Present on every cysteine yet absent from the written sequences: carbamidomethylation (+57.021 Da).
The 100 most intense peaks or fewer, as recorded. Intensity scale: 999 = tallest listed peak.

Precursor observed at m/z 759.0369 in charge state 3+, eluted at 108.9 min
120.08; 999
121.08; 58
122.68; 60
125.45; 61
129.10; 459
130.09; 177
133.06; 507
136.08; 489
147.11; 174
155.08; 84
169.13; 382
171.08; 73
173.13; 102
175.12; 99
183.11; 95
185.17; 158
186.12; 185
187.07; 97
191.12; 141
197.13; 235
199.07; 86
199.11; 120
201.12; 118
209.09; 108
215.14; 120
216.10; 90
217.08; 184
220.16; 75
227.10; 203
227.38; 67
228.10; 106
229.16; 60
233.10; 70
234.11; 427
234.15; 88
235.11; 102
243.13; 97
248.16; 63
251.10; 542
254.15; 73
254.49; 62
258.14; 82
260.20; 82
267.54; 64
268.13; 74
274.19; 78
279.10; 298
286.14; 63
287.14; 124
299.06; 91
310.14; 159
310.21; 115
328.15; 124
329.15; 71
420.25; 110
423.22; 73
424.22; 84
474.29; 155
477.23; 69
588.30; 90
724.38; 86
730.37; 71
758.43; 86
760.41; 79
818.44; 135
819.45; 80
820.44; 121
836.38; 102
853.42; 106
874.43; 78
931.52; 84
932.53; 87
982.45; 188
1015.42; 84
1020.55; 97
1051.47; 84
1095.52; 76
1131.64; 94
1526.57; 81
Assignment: DYFGKLEEICKPETIFATN, probability 90%
Modifications: only the fixed ones
Formula: C103H155N23O33S
Calculated monoisotopic mass: 2274.0878 Da
Matched intensity: 51%
Bonds covered: 8 of 18
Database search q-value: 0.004
Neutral mass: 2274.089 Da
Residues the ladder does not order: D1-Y2, F3-L6, K11-A17
Peak annotations: 133.06 y(1) +N, 234.11 y(2) +T, 1020.55 y(9), 279.10 b(2) +DY, 724.38 b(6), 853.42 b(7) +E, 982.45 b(8) +E, 1095.52 b(9) +I, 216.10 y(2)-H2O, 217.08 y(2)-NH3, 287.14 y(3)-H2O, 874.43 y(8)-H2O, 836.38 b(7)-NH3, 251.10 a(2), 186.12 int. GK, 197.13 int. TI-H2O, 199.11 int. PE-CO, 209.09 int. PE-H2O, 215.14 int. TI, 227.10 int. PE, 243.13 int. LE, 310.14 int. PET-H2O, 328.15 int. PET, 120.08 imm. F, 136.08 imm. Y, 121.08 imm. F M+1

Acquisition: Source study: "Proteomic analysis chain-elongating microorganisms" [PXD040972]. Sample details: organism: Clostridium kluyveri-dominated enrichment culture; material: cell pellet; medium: mineral medium. Digestion protease: trypsin. Fragmentation was carried out by HCD, with Q Exactive as the instrument.